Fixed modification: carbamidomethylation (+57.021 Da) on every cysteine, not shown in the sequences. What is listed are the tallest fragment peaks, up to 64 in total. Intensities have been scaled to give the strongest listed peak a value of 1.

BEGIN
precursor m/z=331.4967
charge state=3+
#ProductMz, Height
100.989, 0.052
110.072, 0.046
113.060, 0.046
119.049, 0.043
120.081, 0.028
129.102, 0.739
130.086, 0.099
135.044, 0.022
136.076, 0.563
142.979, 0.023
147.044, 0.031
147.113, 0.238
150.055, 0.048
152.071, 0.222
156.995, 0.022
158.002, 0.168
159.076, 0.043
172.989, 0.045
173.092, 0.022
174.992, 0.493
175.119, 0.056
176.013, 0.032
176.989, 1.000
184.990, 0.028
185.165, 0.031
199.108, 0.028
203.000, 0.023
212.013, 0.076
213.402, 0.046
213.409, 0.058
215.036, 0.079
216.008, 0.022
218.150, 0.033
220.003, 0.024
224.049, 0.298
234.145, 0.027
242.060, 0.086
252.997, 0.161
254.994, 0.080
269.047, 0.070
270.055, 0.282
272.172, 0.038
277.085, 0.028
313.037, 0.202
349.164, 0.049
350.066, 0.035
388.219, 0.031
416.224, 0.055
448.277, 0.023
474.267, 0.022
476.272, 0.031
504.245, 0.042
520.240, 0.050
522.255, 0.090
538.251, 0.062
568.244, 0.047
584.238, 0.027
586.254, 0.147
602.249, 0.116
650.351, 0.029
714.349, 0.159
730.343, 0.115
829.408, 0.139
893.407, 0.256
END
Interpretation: VYKEM[+31.9898]YK [moderate, 75%]
Observed mass: 991.468 Da
Identified fragments: y1 = 147.113 | y4 = 602.249 | y5 = 730.343 | y6 = 893.407 | y1-H2O = 129.102 | y1-NH3 = 130.086 | y4-H2O = 584.238 | immonium Y = 136.076

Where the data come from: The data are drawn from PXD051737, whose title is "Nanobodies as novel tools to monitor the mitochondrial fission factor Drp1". This one is from Homo sapiens. Experimental condition: strain: U2OS; material: cell lysate pull-down (bound fraction); extract: nanotrap immunoprecipitation. Cleavage enzyme: trypsin. Acquisition instrument: Q Exactive HF. Multiply charged fragments may be listed at their singly charged m/z, since the data were charge-deconvoluted.